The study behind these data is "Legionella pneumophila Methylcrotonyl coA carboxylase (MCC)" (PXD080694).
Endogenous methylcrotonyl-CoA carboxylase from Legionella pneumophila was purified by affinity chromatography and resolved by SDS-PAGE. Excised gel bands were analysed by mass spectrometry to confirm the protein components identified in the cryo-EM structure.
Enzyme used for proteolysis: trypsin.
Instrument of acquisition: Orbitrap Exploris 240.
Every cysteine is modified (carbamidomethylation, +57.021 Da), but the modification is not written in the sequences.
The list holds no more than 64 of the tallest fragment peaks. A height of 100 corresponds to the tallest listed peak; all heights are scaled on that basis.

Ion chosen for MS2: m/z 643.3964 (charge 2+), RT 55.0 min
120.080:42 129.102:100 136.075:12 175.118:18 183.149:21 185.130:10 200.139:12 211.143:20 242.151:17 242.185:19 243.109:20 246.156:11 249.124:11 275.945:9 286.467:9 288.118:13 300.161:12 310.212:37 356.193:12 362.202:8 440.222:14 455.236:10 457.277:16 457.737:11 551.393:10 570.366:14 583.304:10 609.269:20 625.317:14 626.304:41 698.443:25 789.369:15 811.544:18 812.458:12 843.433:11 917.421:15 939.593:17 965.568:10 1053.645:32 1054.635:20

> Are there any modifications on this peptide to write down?
No modifications to list.

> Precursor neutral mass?
1284.778 Da = 2 × (m/z − 1.00728).

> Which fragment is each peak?
242.185 (b2 +KI) | 551.393 (b5 +PLV) | 811.544 (b7 +FL) | 939.593 (b8 +Q) | 1053.645 (b9 +N) | 120.080 (imm. F)

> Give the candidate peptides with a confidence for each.
KIPLVFLQNIT (prob. 99%)

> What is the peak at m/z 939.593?
m/z 939.593 is labelled b8, which refers to the first 8 residues (KIPLVFLQ), charge 1+.

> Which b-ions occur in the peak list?
b2, b5, b7, b8 and b9.